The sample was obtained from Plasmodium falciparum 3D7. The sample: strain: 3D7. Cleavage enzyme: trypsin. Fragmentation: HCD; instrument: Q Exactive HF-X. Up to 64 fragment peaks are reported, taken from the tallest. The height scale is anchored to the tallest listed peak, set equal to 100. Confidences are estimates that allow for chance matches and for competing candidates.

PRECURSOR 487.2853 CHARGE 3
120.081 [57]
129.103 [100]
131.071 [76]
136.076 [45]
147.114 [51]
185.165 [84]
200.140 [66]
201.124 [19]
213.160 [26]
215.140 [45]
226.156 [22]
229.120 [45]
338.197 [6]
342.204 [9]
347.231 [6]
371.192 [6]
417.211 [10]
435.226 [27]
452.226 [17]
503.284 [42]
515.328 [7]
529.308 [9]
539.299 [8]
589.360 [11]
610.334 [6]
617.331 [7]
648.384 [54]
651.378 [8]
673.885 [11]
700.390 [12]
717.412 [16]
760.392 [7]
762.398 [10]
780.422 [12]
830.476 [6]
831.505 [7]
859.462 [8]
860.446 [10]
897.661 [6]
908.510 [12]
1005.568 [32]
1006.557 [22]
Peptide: IVEIPKEVYLEK
Conf.: 99%
Modified residues: none
Formula: C69H114N14O20
Theoretical neutral mass: 1458.8334 Da
Error: +0.5 ppm
Cleavages seen: 8 of 11
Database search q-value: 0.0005
Protein's organism: Plasmodium falciparum
Stretches of unproven order: V8-E11
Peak identities: 129.103: y1-H2O; 136.076: Y immonium; 147.114: y1; 185.165: a2; 213.160: b2; 342.204: b3; 503.284: y8 2+; 617.331: internal PKEVY; 651.378: y5; 673.885: y11 2+; 762.398: y6-H2O; 780.422: y6; 908.510: y7; 1005.568: y8